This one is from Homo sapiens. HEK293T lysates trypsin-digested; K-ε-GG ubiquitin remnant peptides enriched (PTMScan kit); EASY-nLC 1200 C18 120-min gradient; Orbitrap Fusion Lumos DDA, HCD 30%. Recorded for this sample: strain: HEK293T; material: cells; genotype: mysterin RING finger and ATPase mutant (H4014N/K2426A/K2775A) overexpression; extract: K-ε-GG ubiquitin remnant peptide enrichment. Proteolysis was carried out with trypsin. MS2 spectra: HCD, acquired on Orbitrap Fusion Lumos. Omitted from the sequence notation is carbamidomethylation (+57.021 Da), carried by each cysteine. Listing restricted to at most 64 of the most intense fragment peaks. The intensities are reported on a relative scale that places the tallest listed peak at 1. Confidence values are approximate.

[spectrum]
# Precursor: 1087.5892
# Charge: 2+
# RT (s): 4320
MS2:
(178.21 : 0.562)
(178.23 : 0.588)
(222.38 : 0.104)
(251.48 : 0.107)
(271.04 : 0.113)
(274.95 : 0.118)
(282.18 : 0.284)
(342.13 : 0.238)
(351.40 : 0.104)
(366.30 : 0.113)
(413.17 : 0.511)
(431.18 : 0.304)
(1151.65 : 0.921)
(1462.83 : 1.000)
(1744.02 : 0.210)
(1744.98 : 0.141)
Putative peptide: (+42.01)-SETAPLAPTIPAPAEKTPVK(+114.04), probability 0.45; else (+42.01)-SETAPLAPTIPAPAEK(+114.04)TPVK, probability 0.10; else another sequence or form, probability 0.45
The fragments leave the site open.
Precursor neutral mass: 2173.164 Da
Identified fragments (top candidate): 282.18 = internal APL | 342.13 = b3-H2O | 413.17 = b4-H2O | 431.18 = b4 | 1151.65 = y10 | 1462.83 = y13 | 1744.02 = y16